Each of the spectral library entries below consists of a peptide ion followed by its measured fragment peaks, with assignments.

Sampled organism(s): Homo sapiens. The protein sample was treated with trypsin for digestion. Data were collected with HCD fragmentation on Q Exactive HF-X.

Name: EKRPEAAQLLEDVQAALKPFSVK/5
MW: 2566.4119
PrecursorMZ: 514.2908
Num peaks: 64
187.106 21 SV internal
187.144 28
198.498 13
199.180 22
215.139 14
225.529 14
227.065 11 ED-H2O internal
228.134 17 VQ internal
245.076 24 ED internal
259.285 15
288.202 24
298.139 13 PEA internal
352.952 12
353.150 14
391.220 18
400.225 49
419.140 12
420.073 13
429.214 13
438.223 15
446.735 43 b8-H2O²⁺
447.227 46 b8-NH3²⁺
455.741 100 b8²⁺
480.794 27 y9²⁺
485.283 14
489.274 12
489.772 19
494.766 17
498.282 25
503.276 37 b9-H2O²⁺
507.704 11
508.322 13
512.281 90 b9²⁺
535.817 15 y10-H2O²⁺
536.314 34 y10-NH3²⁺
537.309 13
544.824 19 y10²⁺
577.331 78 y5
594.358 23 y11²⁺
596.269 12
614.275 13
651.872 46 y12²⁺
657.356 29
663.894 46
664.388 30
685.394 15
690.850 17 b12²⁺
705.427 18 y6
706.439 13
707.387 29 y13-H2O²⁺
716.393 99 y13²⁺
772.941 14 y14²⁺
794.434 13
818.508 22 y7
889.543 29 y8
910.462 34 b8
960.587 41 y9
961.576 14
1023.552 14 b9
1035.552 18 b19-H2O²⁺
1787.892 31
1788.521 22
2028.915 17
2277.065 12
Estimated confidence: almost certain